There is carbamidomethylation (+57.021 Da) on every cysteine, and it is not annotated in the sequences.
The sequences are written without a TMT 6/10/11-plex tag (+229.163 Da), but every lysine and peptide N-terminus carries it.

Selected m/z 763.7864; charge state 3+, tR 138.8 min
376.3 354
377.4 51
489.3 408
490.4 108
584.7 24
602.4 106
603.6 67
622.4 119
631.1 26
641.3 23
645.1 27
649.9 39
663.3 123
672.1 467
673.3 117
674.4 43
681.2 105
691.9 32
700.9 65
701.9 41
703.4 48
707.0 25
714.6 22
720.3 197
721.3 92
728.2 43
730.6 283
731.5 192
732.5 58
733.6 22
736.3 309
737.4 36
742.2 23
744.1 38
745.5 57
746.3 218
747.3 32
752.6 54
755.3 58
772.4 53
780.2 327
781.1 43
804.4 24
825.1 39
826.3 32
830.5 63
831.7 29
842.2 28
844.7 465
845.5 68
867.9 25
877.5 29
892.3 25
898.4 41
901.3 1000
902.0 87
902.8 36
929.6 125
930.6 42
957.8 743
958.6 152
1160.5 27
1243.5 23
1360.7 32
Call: VDLTNPQYTVVVEIIK
Posterior probability: 0.90
Elemental formula: C100[13C]8H179N21[15N]2O30
Theoretical neutral mass: 2288.3397 Da
Share of listed intensity explained: 63%
Species: Homo sapiens
Ions assigned: [(376.3, "y1"), (489.3, "y2"), (602.4, "y3"), (830.5, "y5"), (929.6, "y6"), (772.4, "b5"), (1160.5, "b8"), (1360.7, "b10"), (681.2, "b10++"), (730.6, "b11++"), (780.2, "b12++"), (844.7, "b13++"), (901.3, "b14++"), (957.8, "b15++"), (622.4, "b9-H2O++"), (672.1, "b10-H2O++"), (377.4, "y1 isotope"), (490.4, "y2 isotope"), (930.6, "y6 isotope")]

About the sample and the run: The analysed material came from Homo sapiens. The sample: fraction: 17. Peptides were generated by digestion with trypsin. Recorded with CID fragmentation (instrument: Orbitrap Fusion Lumos). Fragment masses are of low resolution, good to about 0.5 m/z.